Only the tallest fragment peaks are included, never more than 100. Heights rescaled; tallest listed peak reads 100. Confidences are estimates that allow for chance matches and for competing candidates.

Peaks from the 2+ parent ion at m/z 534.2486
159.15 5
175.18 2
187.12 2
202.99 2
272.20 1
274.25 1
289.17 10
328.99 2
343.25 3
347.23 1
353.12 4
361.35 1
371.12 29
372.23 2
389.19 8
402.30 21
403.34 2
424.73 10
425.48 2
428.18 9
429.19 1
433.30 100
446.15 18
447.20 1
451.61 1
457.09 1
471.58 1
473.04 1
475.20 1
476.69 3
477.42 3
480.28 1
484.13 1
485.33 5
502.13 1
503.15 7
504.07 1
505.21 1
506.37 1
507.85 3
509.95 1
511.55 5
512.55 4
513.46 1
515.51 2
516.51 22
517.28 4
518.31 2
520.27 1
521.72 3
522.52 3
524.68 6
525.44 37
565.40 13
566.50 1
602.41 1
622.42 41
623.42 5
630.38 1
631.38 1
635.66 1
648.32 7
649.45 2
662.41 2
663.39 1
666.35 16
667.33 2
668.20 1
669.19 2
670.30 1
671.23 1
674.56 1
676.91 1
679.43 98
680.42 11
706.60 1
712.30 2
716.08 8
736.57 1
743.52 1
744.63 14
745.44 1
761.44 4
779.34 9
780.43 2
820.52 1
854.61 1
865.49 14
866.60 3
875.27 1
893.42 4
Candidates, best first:
  DSWGGYLNR, secure, 99%
Calculated mass: 1066.4832 Da; Error: -0.5 ppm; Explained intensity: 76%; Bonds covered: 7 of 8; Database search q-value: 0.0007; Precursor neutral mass: 1066.483 Da
Peak labels:
immonium W 159.15
y_2 289.17
b_3-H2O 371.12
b_3-H2O+i 372.23
b_3 389.19
y_3 402.30
y_3+i 403.34
b_4-H2O 428.18
b_4-H2O+i 429.19
y_7(2+) 433.30
b_4 446.15
b_4+i 447.20
b_5-H2O 485.33
b_5 503.15
b_5+i 504.07
precursor-H2O(2+) 525.44
y_4 565.40
y_4+i 566.50
y_5 622.42
y_5+i 623.42
b_6-H2O 648.32
b_6-H2O+i 649.45
b_6 666.35
b_6+i 667.33
y_6 679.43
y_6+i 680.42
b_7-H2O 761.44
b_7 779.34
b_7+i 780.43
y_7 865.49
y_7+i 866.60
b_8 893.42

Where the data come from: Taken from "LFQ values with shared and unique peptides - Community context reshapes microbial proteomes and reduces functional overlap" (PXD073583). Cell pellets sonicated, proteins separated by SDS-PAGE with in-gel digestion, or S-Trap plus basic pH reversed-phase fractionation for pairwise pellets; supernatants enriched with StrataClean beads then gel. C18 nanoLC, CID data-dependent MS/MS on LTQ Orbitrap, Velos Pro or Elite. Conditions of this sample: medium: YCFA medium. The digestion used trypsin. These are CID spectra. Fragment masses are of low resolution, good to about 0.5 m/z.